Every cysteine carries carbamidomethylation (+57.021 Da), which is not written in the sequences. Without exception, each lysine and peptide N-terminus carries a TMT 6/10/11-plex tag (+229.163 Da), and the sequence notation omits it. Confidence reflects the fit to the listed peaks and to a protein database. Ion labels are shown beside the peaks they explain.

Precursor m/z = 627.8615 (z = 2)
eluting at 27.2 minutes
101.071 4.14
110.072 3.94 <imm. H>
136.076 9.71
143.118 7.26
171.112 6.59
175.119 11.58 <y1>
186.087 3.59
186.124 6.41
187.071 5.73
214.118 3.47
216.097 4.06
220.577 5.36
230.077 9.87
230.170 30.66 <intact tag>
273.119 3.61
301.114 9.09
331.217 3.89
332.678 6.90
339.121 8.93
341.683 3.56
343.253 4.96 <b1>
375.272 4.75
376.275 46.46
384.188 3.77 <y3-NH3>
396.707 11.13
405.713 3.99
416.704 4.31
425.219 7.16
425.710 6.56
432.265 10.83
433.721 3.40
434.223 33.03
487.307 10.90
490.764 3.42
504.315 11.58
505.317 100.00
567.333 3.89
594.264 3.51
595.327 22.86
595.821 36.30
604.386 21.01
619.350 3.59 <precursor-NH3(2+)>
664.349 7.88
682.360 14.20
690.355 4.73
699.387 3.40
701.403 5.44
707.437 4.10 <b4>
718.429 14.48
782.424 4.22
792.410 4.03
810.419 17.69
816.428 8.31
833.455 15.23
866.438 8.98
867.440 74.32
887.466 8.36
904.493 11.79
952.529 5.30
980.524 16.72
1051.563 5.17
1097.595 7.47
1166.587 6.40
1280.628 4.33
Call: ILNHFPER 0.25
Observed mass: 1253.708 Da

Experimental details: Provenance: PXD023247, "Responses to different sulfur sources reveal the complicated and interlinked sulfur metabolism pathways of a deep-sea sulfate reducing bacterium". Organism of origin: Oceanidesulfovibrio marinus. Proteins were digested with trypsin. MS instrument: Q Exactive Plus | fragmentation: HCD.